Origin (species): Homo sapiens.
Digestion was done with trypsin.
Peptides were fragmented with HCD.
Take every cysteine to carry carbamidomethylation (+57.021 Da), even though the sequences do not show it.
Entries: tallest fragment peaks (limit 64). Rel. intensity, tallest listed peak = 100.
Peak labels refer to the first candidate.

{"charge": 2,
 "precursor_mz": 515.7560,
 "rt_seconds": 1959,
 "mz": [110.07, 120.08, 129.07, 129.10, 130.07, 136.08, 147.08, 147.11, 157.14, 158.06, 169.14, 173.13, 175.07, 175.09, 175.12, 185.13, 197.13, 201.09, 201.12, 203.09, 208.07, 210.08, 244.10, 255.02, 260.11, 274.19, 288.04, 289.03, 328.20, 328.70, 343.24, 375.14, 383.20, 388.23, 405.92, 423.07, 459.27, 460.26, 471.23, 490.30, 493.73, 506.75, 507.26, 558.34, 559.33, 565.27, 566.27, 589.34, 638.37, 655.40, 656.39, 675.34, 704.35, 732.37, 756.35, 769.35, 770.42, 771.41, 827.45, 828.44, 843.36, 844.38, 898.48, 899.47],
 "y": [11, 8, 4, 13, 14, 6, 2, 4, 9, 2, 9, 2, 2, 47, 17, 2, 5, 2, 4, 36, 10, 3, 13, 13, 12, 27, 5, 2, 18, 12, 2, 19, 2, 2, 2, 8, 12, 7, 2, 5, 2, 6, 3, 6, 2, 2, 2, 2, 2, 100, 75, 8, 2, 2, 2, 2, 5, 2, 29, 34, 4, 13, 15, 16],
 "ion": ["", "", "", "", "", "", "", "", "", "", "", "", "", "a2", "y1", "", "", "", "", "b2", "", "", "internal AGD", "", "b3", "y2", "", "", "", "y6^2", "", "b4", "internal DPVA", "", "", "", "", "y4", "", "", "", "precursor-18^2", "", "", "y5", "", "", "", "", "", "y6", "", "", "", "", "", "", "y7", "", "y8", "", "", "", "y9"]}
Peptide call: MAGDPVAN[Deamidated]VR
Confidence: 0.90
Could also be: MAGDPVANVR isolated at M+1 (0.05)
Formula: C42H71N13O15S | Theoretical neutral mass: 1029.4913 Da | Mass error: +5.9 ppm | Cleavages seen: 8 of 9 | Source protein: Serine/threonine-protein phosphatase 2A 65 kDa regulatory subunit A alpha isoform (PPP2R1A, P30153) | Residues: 528-537 | Organism: Homo sapiens | Order not fixed by the main ion series: A7-N8